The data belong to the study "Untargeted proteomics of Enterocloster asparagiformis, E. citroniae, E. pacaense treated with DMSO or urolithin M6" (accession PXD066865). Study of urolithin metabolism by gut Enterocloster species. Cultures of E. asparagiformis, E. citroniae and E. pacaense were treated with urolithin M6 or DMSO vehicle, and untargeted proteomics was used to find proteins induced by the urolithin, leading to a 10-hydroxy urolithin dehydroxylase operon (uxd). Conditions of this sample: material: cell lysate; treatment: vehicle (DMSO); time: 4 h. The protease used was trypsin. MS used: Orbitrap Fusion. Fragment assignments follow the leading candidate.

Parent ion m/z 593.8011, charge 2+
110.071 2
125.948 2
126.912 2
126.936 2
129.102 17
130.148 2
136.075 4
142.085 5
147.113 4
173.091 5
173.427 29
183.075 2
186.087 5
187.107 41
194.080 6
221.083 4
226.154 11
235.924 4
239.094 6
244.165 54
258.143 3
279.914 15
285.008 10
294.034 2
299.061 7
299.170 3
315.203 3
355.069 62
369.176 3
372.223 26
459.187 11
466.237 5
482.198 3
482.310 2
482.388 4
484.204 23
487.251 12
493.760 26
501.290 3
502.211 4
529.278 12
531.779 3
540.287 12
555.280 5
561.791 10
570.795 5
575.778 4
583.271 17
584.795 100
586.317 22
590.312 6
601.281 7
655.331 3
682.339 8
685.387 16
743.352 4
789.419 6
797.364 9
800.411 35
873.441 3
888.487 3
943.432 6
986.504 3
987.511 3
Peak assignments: 147.11 -> y1 +K | 244.17 -> y2 +P | 315.20 -> y3 +A | 372.22 -> y4 +G | 487.25 -> y5 +D | 586.32 -> y6 +V | 685.39 -> y7 +V | 800.41 -> y8 +D | 986.50 -> y9 +K(cm) | 493.76 -> y9(2+) | 529.28 -> y10(2+) +A | 502.21 -> b4 | 601.28 -> b5 +V | 943.43 -> b9 | 129.10 -> y1-H2O | 226.15 -> y2-H2O | 183.08 -> b2-H2O | 369.18 -> b3-H2O | 484.20 -> b4-H2O | 583.27 -> b5-H2O | 682.34 -> b6-H2O | 797.36 -> b7-H2O | 173.09 -> a2 | 584.80 -> p-H2O(2+) | 258.14 -> AK(cm) internal | 987.51 -> y9 M+1
Hits:
1. EAK(cm)DVVDGAPK	likely, 75%